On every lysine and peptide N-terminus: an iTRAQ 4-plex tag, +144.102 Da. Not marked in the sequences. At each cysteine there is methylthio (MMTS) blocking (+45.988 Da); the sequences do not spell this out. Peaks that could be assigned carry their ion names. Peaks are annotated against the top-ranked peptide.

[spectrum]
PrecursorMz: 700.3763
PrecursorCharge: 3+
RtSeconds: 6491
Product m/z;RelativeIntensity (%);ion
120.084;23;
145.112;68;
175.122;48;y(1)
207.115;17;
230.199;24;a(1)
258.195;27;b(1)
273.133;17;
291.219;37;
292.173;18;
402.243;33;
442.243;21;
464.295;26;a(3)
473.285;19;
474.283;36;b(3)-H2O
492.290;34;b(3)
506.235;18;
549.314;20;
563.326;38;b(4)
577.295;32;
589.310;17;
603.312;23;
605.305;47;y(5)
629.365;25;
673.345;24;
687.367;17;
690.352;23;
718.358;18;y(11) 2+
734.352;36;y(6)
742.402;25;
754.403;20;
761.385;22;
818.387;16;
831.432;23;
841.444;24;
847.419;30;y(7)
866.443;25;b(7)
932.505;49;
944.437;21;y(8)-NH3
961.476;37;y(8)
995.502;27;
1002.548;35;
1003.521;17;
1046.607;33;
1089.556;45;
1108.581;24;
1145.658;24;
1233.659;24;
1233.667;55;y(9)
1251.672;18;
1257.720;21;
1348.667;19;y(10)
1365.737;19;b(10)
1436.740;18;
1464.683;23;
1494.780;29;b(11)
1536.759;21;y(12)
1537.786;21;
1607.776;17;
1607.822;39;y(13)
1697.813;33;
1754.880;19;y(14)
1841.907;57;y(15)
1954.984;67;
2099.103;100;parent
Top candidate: LSFATSDKNLEMALDR (99%)
Modified residues: only the fixed ones; Intensity explained: 43%; Bonds covered: 12 of 15; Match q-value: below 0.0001; Measured neutral mass: 2098.107 Da

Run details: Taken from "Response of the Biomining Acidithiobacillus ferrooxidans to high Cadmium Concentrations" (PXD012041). This one is from Acidithiobacillus ferrooxidans ATCC 53993. Sample details: strain: ATCC 53993; material: cells; itraq mix: control (114), adapted to 100 mM CdSO4 (115), 60 min shock in 75 mM CdSO4 (116). The protease used was trypsin. The instrument used was TripleTOF 5600.